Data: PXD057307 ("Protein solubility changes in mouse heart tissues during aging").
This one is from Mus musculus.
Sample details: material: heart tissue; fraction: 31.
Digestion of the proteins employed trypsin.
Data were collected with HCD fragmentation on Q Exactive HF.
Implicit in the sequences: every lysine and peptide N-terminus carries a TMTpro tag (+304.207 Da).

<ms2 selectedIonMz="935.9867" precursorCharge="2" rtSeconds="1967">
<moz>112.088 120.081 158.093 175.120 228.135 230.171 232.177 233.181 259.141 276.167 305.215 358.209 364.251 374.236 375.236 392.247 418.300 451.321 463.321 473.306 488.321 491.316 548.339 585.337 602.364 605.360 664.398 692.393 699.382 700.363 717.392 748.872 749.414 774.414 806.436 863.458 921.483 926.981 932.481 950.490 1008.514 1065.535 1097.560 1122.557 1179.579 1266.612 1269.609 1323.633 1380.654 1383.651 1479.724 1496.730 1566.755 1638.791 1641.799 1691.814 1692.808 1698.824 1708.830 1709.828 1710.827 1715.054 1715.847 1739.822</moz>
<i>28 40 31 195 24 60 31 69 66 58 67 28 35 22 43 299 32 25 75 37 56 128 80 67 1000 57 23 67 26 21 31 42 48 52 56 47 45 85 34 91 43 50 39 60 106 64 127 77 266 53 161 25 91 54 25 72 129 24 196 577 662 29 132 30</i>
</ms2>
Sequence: SVGGSGGGSFGDNLVTR 0.99
Formula: C72[13C]7H128N22[15N]2O28
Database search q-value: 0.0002
Precursor neutral mass: 1869.959 Da
Labelled peaks:
112.088	R-NH3 immonium
120.081	F immonium
158.093	y1-NH3+
175.120	y1+
228.135	internal-NL
259.141	y2-NH3+
276.167	y2+
305.215	whole tag
358.209	y3-NH3+
364.251	a1+
375.236	y3+
392.247	b1+
463.321	a2+
473.306	b2-H2O+
488.321	y4+
491.316	b2+
548.339	b3+
585.337	y5-NH3+
602.364	y5+
605.360	b4+
664.398	a5+
692.393	b5+
699.382	y6-H2O+
700.363	y6-NH3+
717.392	y6+
749.414	b6+
774.414	y7+
806.436	b7+
863.458	b8+
921.483	y8+
926.981	prec-H2O++
932.481	b9-H2O+
950.490	b9+
1008.514	y9+
1065.535	y10+
1097.560	b10+
1122.557	y11+
1179.579	y12+
1266.612	y13+
1269.609	b12+
1323.633	y14+
1380.654	y15+
1383.651	b13+
1479.724	y16+
1496.730	b14+